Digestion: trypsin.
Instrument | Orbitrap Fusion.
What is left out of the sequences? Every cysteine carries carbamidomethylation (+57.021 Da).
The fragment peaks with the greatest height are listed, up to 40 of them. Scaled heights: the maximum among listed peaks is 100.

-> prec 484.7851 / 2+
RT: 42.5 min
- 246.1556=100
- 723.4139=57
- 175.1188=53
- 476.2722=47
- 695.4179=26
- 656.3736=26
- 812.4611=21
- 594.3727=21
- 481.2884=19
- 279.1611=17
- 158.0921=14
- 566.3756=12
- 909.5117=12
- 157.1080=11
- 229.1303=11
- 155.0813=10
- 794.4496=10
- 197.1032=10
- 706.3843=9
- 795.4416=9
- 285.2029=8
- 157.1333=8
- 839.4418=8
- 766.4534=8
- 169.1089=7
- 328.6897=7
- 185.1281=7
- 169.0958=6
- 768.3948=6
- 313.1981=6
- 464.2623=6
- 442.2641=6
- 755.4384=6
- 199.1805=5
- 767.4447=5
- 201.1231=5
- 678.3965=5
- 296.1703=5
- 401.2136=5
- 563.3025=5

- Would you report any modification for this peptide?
  No reportable modification.

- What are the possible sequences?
  RGVPAIEAR - near certain

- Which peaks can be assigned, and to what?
  - y(1)-H2O, 157.1080
- internal AI-CO, 157.1333
- y(1)-NH3, 158.0921
- internal PA, 169.0958
- y(1), 175.1188
- internal AI, 185.1281
- b(2)-NH3, 197.1032
- y(2)-NH3, 229.1303
- y(2), 246.1556
- a(3), 285.2029
- b(3)-NH3, 296.1703
- b(3), 313.1981
- y(6)^2, 328.6897
- b(5)-NH3, 464.2623
- precursor-NH3^2, 476.2722
- b(5), 481.2884
- a(6), 566.3756
- b(6), 594.3727
- y(6), 656.3736
- a(7), 695.4179
- b(7)-NH3, 706.3843
- b(7), 723.4139
- y(7), 755.4384
- a(8), 766.4534
- b(8), 794.4496
- y(8)-NH3, 795.4416
- y(8), 812.4611